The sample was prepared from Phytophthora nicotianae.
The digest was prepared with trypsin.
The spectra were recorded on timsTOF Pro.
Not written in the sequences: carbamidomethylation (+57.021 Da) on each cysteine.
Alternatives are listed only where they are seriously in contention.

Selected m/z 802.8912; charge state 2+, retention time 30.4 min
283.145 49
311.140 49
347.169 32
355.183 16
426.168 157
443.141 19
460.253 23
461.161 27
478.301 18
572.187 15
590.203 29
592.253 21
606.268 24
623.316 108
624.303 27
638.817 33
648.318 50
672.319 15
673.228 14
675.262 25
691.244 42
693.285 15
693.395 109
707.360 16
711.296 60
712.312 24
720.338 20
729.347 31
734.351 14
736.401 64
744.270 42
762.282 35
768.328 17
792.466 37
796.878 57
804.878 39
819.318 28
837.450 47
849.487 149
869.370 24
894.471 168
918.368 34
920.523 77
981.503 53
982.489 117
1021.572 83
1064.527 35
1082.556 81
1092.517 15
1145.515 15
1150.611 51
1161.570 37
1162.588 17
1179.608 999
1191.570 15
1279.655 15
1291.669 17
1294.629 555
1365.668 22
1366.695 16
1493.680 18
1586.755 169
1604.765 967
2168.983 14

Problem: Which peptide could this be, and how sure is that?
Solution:
* FYDPTSGTIYLDGR 99%

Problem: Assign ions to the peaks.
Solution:
283.145	a(2)
311.140	b(2)
347.169	y(3)
426.168	b(3)
460.253	y(4)
623.316	y(5)
638.817	y(12)-18^2
693.285	b(6)-18
711.296	b(6)
720.338	y(13)-18^2
729.347	y(13)^2
736.401	y(6)
768.328	b(7)
837.450	y(7)
869.370	b(8)
894.471	y(8)
981.503	y(9)
1082.556	y(10)
1145.515	b(10)
1162.588	y(11)-17
1179.608	y(11)
1294.629	y(12)
1604.765	parent

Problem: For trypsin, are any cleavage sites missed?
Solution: No missed cleavages.

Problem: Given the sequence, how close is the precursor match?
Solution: Calculated m/z: 802.8832; error: +10.0 ppm.